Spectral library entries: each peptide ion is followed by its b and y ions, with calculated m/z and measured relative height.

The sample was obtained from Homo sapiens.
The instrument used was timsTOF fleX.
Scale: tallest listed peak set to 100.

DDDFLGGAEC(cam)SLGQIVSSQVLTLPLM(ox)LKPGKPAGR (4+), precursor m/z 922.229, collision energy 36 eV
585.347	100	y6
606.241	44	b5
663.262	43	b6
720.284	40	b7
747.945	59	y14++
791.321	92	b8
804.487	61	y15++
920.363	40	b9
1005.082	50	y19++
1070.614	53	y10
1080.394	18	b10
1111.159	34	y21++
1465.590	39	b14

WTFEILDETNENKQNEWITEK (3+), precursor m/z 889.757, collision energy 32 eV
288.134	55	b2
435.203	41	b3
490.287	41	y4
564.245	22	b4
677.329	39	b5
790.413	67	b6
881.916	45	y14++
905.440	47	b7
931.931	69	b15++
939.429	57	y15++
995.971	41	y16++
996.453	100	b16++
1034.483	70	b8
1052.513	57	y17++
1117.035	44	y18++
1190.569	39	y19++
1241.093	57	y20++

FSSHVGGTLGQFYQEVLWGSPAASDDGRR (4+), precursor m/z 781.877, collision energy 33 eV
353.167	5	y6++
387.182	5	b8++
388.242	2	y3
424.204	6	y8++
443.725	6	b9++
459.199	2	b4
472.235	14	b10++
472.731	11	y9++
503.268	4	y4
516.247	20	y10++
536.265	22	b11++
544.758	74	y11++
558.267	11	b5
609.799	38	b12++
615.289	2	b6
618.295	1	y5
637.797	99	y12++
672.310	4	b7
691.330	22	b13++
694.339	100	y13++
705.327	2	y6
743.873	59	y14++
755.360	18	b14++
773.358	18	b8
776.365	3	y7
808.395	71	y15++
819.881	35	b15++
847.402	5	y8
869.415	26	b16++
872.424	38	y16++
886.442	25	b9
925.957	16	b17++
943.463	15	b10
944.454	9	y9
953.956	48	y17++
1018.997	16	b18++
1027.490	31	y18++
1047.508	7	b19++
1071.522	24	b11
1088.508	4	y11
1091.024	3	b20++
1091.519	11	y19++
1120.030	8	y20++
1176.572	1	y21++
1218.590	20	b12
1333.651	4	y25++
1381.654	8	b13
1397.641	1	b27++
1509.712	3	b14
1638.755	3	b15

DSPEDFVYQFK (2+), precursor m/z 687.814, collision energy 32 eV
294.181	43	y2
422.240	34	y3
429.162	52	b4
544.189	12	b5
585.303	100	y4
684.372	54	y5
691.257	12	b6
790.325	29	b7
831.440	31	y6
946.467	31	y7
953.389	21	b8
1075.510	30	y8
1172.562	43	y9

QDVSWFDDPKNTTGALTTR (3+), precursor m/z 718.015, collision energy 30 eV
430.193	73	b4
490.298	58	y4
561.336	51	y5
580.325	96	y11++
618.357	37	y6
637.839	73	y12++
695.352	36	y13++
719.405	43	y7
763.341	99	b6
768.886	88	y14++
831.873	84	b15++
861.926	73	y15++
878.368	67	b7
905.442	100	y16++
934.495	39	y9
954.976	41	y17++
993.395	35	b8